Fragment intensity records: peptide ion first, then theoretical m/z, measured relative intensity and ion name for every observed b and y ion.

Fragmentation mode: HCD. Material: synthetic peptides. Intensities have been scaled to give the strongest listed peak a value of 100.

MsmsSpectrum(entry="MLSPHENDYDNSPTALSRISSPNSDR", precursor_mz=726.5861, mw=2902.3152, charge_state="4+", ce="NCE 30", productMz=[175.119,245.132,294.640,332.164,462.698,500.930,559.781,566.276,588.274,601.743,616.323,651.842,658.764,675.306,695.318,702.365,750.892,762.338,794.408,825.709,851.429,858.060,875.422,887.071,908.943,924.388,924.766,990.474,1047.988,1087.451,1105.009,1169.531,1202.478,1316.521,1403.553], RelativeIntensity=[7.2,8.9,1.1,2.7,1.3,18.2,4.2,1.3,2.1,2.9,7.8,15.4,2.2,1.8,1.9,20.7,100.0,2.0,16.6,10.5,13.4,5.1,3.1,5.5,9.9,5.4,1.9,1.7,0.7,2.5,2.4,2.0,5.9,2.5,2.6], annotation=["y1","b2","y5++","b3","b8++","y14+++","y10++","b5","y5","b10++","y11++","y12++","b11++","y6","b6","y13++","y14++","y7","y15++","y22+++","y16++","y23+++","y8","y24+++","y17++","b8","y25+++","y18++","y19++","b9","y20++","y21++","b10","b11","b12"])

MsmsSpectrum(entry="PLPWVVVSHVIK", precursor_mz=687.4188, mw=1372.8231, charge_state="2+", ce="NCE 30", productMz=[147.113,211.144,260.197,308.197,359.265,494.276,496.324,508.290,533.824,557.824,582.350,583.356,593.345,638.892,682.425,692.413,781.493,791.481,880.561,1066.641,1114.641,1163.693], RelativeIntensity=[4.0,12.3,3.6,1.5,1.4,1.5,2.3,0.5,4.4,0.5,100.0,5.8,2.2,5.5,9.9,0.4,22.9,0.4,29.4,8.8,1.5,26.1], annotation=["y1","b2","y2","b3","y3","b4","y4","b9++","y9++","b10++","y10++","y5","b5","y11++","y6","b6","y7","b7","y8","y9","b10","y10"])

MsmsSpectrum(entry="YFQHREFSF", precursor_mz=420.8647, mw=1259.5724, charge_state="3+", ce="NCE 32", productMz=[166.086,253.118,311.139,366.682,411.698,431.204,504.738,548.254,549.262,685.330,822.389], RelativeIntensity=[100.0,9.9,8.7,9.9,5.3,31.3,6.6,7.0,6.7,8.7,24.9], annotation=["y1","y2","b2","b5++","y6++","b6++","b7++","b8++","y8++","y5","y6"])

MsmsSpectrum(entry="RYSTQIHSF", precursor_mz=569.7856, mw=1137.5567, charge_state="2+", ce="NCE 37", productMz=[166.086,253.118,254.629,318.659,320.172,375.201,390.177,407.204,443.730,487.246,503.261,508.251,636.310,732.367,749.394,886.453,982.463], RelativeIntensity=[9.8,9.8,0.4,2.1,2.1,0.4,17.6,3.3,14.4,15.1,1.0,12.4,95.4,7.6,100.0,5.5,0.5], annotation=["y1","y2","b4++","b5++","b2","b6++","y3","b3","b7++","b8++","y4","b4","b5","y6","b6","b7","y8"])

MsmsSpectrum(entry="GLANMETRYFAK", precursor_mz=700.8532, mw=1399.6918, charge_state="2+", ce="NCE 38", productMz=[147.113,171.113,218.150,242.150,365.218,523.260,528.282,684.383,785.430,873.425,914.473,1045.514,1159.556,1230.594], RelativeIntensity=[52.7,100.0,24.1,20.7,12.0,5.6,11.0,10.8,47.8,11.7,56.0,51.6,41.0,44.5], annotation=["y1","b2","y2","b3","y3","y8++","y4","y5","y6","b8","y7","y8","y9","y10"])

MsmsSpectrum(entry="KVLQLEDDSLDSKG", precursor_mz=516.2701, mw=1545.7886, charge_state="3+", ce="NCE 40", productMz=[204.134,228.171,235.160,260.142,291.166,341.255,406.193,469.313,519.277,582.397,606.309,711.440,721.336,826.467,836.363,941.494,965.406,1028.526], RelativeIntensity=[67.6,12.6,5.5,2.9,100.0,34.4,99.9,36.9,31.0,28.5,24.5,6.8,10.7,7.3,16.1,5.9,2.6,2.9], annotation=["y2","b2","b4++","y5++","y3","b3","y4","b4","y5","b5","y6","b6","y7","b7","y8","b8","y9","b9"])

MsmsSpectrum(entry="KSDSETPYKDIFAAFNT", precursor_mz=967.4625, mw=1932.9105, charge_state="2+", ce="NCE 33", productMz=[120.066,216.134,234.108,331.161,547.236,576.264,632.806,648.284,706.341,741.859,777.378,850.912,1036.495,1151.521,1264.606], RelativeIntensity=[18.6,17.0,46.5,32.1,23.1,53.1,18.9,100.0,31.6,24.5,32.4,18.8,18.7,27.3,19.2], annotation=["y1","b2","y2","b3","b5","b10++","b11++","b6","b12++","b13++","b14++","b15++","b9","b10","b11"])

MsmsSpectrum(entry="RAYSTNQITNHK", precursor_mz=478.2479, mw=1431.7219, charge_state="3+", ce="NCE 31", productMz=[147.113,228.146,239.624,250.135,284.172,306.677,347.169,391.209,398.215,411.199,478.241,478.251,499.262,579.289,603.299,612.346,693.331,740.405,821.390,854.448], RelativeIntensity=[18.5,2.3,2.3,3.2,9.5,3.1,6.7,14.6,8.9,6.8,100.0,100.0,40.0,31.1,2.8,29.1,24.9,6.0,17.0,2.6], annotation=["y1","b2","b4++","y4++","y2","y5++","b6++","b3","y3","b7++","b4","y8++","y4","b5","y10++","y5","b6","y6","b7","y7"])

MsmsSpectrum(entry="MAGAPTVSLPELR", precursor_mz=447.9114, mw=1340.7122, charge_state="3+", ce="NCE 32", productMz=[175.119,203.085,257.653,260.106,288.203,314.195,331.143,417.246,428.196,514.298,529.244,627.382,714.414,813.483], RelativeIntensity=[19.2,6.0,28.4,4.1,28.8,1.0,4.0,8.9,0.5,100.0,0.9,8.0,25.7,0.8], annotation=["y1","b2","y4++","b3","y2","y5++","b4","y3","b5","y4","b6","y5","y6","y7"])

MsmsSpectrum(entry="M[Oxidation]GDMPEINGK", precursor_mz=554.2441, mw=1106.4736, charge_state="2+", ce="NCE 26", productMz=[147.113,204.134,205.064,318.177,320.091,329.182,394.702,431.261,451.132,548.184,560.304,657.357,677.227,788.397,790.311,903.424,960.445], RelativeIntensity=[3.8,10.6,26.6,20.2,53.8,9.5,1.3,9.7,22.1,1.2,6.1,100.0,3.8,28.5,3.2,15.6,16.9], annotation=["y1","y2","b2","y3","b3","y6++","y7++","y4","b4","b5","y5","y6","b6","y7","b7","y8","y9"])

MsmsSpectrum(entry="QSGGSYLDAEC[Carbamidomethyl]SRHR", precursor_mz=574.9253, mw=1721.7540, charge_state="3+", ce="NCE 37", productMz=[175.119,216.098,278.159,312.178,358.174,422.696,458.214,515.728,572.270,653.802,697.318,715.342,725.828,754.339,797.855,915.421], RelativeIntensity=[48.3,3.7,1.2,17.6,15.3,4.0,100.0,49.0,60.5,42.6,24.5,2.0,13.8,49.5,22.1,2.9], annotation=["y1","b2","y4++","y2","y5++","y6++","y7++","y8++","y9++","y10++","y11++","y5","y12++","y13++","y14++","y7"])

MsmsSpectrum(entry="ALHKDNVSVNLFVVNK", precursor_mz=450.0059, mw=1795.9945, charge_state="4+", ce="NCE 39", productMz=[131.081,147.113,185.128,261.156,322.187,360.224,360.226,433.230,459.293,539.786,565.309,606.361,679.352,778.421,865.453], RelativeIntensity=[7.0,100.0,20.1,87.7,26.1,48.3,48.3,19.4,46.8,6.9,6.9,14.1,9.0,11.1,10.7], annotation=["y2++","y1","b2","y2","b3","y3","y6++","b8++","y4","b10++","b5","y5","b6","b7","b8"])

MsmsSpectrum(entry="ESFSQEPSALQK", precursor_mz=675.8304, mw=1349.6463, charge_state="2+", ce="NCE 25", productMz=[147.113,217.082,275.171,322.192,364.150,388.255,450.743,451.182,459.293,494.259,546.325,567.793,579.241,611.309,643.377,708.284,772.420,900.479,963.405,987.511,1076.490,1134.579,1204.548], RelativeIntensity=[9.4,5.9,13.7,0.6,6.0,11.0,3.2,4.6,4.6,5.1,3.9,14.9,5.8,2.5,100.0,12.2,39.7,15.8,2.9,31.7,4.4,6.0,2.2], annotation=["y1","b2","y2","y6++","b3","y3","y8++","b4","y4","y9++","y5","y10++","b5","y11++","y6","b6","y7","y8","b9","y9","b10","y10","b11"])

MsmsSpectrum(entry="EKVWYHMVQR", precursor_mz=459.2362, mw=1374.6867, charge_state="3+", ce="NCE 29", productMz=[175.119,303.178,335.676,357.213,402.246,417.208,510.248,533.286,559.782,670.345,833.409,1019.488], RelativeIntensity=[22.8,13.1,71.0,3.8,46.3,55.1,55.1,100.0,38.6,72.4,47.2,8.0], annotation=["y1","y2","y5++","b3","y3","y6++","y7++","y4","y8++","y5","y6","y7"])